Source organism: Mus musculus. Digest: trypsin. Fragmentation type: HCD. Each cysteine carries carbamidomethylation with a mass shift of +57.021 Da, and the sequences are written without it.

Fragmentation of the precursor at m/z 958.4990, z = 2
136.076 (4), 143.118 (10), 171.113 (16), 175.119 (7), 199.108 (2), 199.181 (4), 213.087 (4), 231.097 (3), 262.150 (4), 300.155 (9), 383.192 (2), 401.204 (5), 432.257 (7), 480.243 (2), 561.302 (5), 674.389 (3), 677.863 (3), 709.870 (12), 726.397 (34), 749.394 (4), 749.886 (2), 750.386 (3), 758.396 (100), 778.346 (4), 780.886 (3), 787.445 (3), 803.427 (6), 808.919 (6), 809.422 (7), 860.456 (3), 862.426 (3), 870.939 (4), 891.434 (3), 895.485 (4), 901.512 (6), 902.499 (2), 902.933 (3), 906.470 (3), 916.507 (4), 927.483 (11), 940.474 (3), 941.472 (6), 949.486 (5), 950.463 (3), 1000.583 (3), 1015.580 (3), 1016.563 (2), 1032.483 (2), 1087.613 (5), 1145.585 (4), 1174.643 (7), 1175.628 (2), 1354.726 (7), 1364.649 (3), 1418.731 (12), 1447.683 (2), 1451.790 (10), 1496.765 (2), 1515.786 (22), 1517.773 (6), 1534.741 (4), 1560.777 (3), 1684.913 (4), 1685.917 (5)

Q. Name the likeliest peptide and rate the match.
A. AVETPPM(+15.99)SSVNLLEGLSR
Reliability: fairly confident, 90%

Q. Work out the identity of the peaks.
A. y14(2+) (758.40) | y14-CH4SO(2+) (726.40) | y14 (1515.79) | b2 (171.11) | y13 (1418.73) | y13(2+) (709.87) | a2 (143.12) | y14-CH4SO (1451.79) | b3 (300.16) | y1 (175.12) | y4 (432.26) | y15(2+) 13C (809.42) | y11 (1174.64) | y13-CH4SO (1354.73) | y8 (901.51) | y15(2+) (808.92) | y10 (1087.61) | b4 (401.20) | y5 (561.30) | p-H2O(2+) (949.49) | int. ET-H2O (213.09) | y2 (262.15) | y14-H2O(2+) (749.39) | int. ET (231.10) | y6 (674.39) | y9 (1000.58) | y14-NH3(2+) 13C (750.39) | int. TP (199.11) | y14-NH3(2+) (749.89) | b5-H2O (480.24) | b4-H2O (383.19)